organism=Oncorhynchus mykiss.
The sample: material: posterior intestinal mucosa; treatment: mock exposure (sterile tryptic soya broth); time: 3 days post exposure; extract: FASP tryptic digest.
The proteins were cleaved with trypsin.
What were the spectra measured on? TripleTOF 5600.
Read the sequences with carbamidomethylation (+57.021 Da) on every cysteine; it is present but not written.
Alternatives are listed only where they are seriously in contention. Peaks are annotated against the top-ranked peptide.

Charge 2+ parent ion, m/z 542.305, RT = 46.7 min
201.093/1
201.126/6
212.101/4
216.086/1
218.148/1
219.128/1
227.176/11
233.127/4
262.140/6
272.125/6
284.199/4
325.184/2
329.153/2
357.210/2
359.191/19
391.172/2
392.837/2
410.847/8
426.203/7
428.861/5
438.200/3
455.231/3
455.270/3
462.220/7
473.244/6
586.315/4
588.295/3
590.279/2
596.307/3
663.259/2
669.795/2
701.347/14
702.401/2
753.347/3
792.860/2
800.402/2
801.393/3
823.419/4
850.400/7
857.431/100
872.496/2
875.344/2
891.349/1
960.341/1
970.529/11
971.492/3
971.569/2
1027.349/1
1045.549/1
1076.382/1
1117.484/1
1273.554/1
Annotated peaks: 262.14 -> y(2), 359.19 -> y(3), 473.24 -> y(4), 586.32 -> y(5), 701.35 -> y(6), 800.40 -> y(7), 857.43 -> y(8), 970.53 -> y(9), 227.18 -> b(2), 284.20 -> b(3), 455.23 -> y(4)-H2O, 212.10 -> int NP, 272.13 -> int GVD
Suggested sequence: IIGVDINPDK
Assignment confidence: 99%
Lower-ranked matches: none in contention
PTMs: none
Elemental formula: C48H82N12O16
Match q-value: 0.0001
Neutral mass: 1082.595 Da
Residues the ladder does not order: D9-K10